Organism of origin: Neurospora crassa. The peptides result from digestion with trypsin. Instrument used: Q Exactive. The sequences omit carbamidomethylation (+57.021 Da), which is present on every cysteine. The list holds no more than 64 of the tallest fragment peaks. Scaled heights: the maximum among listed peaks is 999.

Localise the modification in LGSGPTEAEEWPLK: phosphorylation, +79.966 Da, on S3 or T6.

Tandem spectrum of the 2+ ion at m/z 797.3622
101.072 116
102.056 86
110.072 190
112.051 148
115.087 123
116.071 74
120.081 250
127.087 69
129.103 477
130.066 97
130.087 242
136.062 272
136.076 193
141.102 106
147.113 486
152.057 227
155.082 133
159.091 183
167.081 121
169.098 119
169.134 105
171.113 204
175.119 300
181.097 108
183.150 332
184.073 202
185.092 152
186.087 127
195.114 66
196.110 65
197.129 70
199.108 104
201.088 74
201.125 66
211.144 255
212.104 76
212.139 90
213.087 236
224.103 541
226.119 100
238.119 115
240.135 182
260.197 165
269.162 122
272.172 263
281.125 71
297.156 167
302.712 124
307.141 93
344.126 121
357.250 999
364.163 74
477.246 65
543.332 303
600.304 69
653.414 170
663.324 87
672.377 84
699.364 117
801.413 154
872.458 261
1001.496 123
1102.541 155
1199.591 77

The answer is S3, corresponding to LGS[Phospho]GPTEAEEWPLK. y10++ at 600.304, y9 at 1102.541 and y10 at 1199.591 can be explained by S3 but not by T6.

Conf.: very strong
Fragment ions: 102.056 imm(E), 129.103 y1-H2O, 130.087 y1-NH3, 147.113 y1, 159.091 imm(W), 171.113 b2, 240.135 b3-H3PO4, 260.197 y2, 297.156 b4-H3PO4, 357.250 y3, 543.332 y4, 600.304 y10++, 663.324 y12-H3PO4++, 672.377 y5, 801.413 y6, 872.458 y7, 1001.496 y8, 1102.541 y9, 1199.591 y10